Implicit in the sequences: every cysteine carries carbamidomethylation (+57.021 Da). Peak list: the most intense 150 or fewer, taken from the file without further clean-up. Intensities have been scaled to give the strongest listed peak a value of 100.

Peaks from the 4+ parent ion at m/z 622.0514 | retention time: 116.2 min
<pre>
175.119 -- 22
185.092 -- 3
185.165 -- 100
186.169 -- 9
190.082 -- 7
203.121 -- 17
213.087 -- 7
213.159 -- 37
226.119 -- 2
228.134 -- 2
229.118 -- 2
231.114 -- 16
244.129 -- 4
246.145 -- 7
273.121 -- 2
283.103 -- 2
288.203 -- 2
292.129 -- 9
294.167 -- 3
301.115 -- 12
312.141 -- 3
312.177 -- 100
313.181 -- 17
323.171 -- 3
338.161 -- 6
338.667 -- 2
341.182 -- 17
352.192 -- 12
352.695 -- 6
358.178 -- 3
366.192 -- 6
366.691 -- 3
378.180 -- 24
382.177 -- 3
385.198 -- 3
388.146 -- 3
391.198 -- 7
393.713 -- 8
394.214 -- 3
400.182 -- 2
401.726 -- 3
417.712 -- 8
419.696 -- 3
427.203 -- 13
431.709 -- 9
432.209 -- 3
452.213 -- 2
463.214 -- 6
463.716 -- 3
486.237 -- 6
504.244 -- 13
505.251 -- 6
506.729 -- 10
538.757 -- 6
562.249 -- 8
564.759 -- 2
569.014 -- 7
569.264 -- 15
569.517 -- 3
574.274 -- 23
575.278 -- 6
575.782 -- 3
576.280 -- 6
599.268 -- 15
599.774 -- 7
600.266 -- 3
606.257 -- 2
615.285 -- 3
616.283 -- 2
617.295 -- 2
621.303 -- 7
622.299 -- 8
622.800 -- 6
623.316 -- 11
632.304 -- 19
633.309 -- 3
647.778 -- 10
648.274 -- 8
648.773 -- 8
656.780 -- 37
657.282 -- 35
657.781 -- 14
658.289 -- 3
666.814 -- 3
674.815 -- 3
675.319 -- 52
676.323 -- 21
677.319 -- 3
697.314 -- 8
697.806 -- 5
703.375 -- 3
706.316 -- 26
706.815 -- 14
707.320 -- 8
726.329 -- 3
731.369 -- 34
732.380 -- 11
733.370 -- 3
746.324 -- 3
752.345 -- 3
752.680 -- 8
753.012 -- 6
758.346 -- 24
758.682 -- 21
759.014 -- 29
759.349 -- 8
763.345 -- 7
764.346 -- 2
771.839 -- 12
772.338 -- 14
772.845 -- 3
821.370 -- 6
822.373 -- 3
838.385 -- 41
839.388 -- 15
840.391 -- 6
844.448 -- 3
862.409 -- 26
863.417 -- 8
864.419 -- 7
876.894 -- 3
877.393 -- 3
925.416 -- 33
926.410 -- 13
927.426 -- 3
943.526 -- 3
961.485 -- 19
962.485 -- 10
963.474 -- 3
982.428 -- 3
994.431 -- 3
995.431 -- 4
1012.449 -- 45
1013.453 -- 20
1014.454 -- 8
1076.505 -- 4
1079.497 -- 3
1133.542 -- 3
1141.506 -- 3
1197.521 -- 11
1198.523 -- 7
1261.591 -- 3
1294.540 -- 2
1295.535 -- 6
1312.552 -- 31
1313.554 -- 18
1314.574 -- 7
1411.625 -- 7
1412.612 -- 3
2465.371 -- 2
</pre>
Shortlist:
1. VLPDKYQVMVN(deam)GQSSYTFDHR (prob. 0.99)
Modifications: deamidation on N11
Intensity explained: 77%
Protein match: Galectin-10 (CLC, Q05315)
Measured neutral mass: 2484.176 Da
Order not fixed by the main ion series: V1-L2, P3-Q7, G12-Q13
Peak annotations:
175.119	y1
185.092	internal PD-CO
185.165	a2
186.169	a2 isotope
203.121	internal VM-CO
213.087	internal PD
213.159	b2
228.134	internal QV
231.114	internal VM
244.129	internal DK
273.121	internal GQS
292.129	internal YQ
294.167	y2-H2O
301.115	internal N(deam)GQ
312.177	y2
313.181	y2 isotope
338.161	y5++
341.182	internal PDK
388.146	internal N(deam)GQS
391.198	internal YQV
400.182	internal VN(deam)GQ
419.696	y6++
427.203	y3
463.214	y7++
463.716	y7++ isotope
504.244	internal PDKY
505.251	internal PDKY isotope
506.729	y8++
562.249	y9-NH3++
569.014	y19++++
569.264	y19++++ isotope
569.517	y19++++ 2nd isotope
574.274	y4
575.278	y4 isotope
599.268	y10++
599.774	y10++ isotope
632.304	internal PDKYQ
633.309	internal PDKYQ isotope
647.778	y11-H2O++
648.274	y11-H2O++ isotope
648.773	y11-H2O++ 2nd isotope
656.780	y11++
657.282	y11++ isotope
657.781	y11++ 2nd isotope
658.289	y11++ 3rd isotope
675.319	y5
676.323	y5 isotope
697.314	y12-H2O++
697.806	y12-NH3++
706.316	y12++
706.815	y12++ isotope
707.320	y12++ 2nd isotope
731.369	internal PDKYQV
758.346	y19+++
758.682	y19+++ isotope
759.014	y19+++ 2nd isotope
759.349	y19+++ 3rd isotope
771.839	y13++
772.338	y13++ isotope
772.845	y13++ 2nd isotope
821.370	y14++
838.385	y6
839.388	y6 isotope
840.391	y6 2nd isotope
844.448	b7
876.894	y15-NH3++
877.393	y15-NH3++ isotope
925.416	y7
943.526	b8
994.431	y8-H2O
995.431	y8-NH3
1012.449	y8
1013.453	y8 isotope
1014.454	y8 2nd isotope
1197.521	y10
1198.523	y10 isotope
1294.540	y11-H2O
1295.535	y11-NH3
1312.552	y11
1313.554	y11 isotope
1411.625	y12

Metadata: Sample organism: Homo sapiens. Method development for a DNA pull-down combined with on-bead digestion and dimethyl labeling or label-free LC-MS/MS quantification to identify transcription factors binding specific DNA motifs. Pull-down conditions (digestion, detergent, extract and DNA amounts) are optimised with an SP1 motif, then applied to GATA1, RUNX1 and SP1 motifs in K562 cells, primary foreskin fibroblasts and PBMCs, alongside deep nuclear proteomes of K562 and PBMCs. Fragmentation | HCD.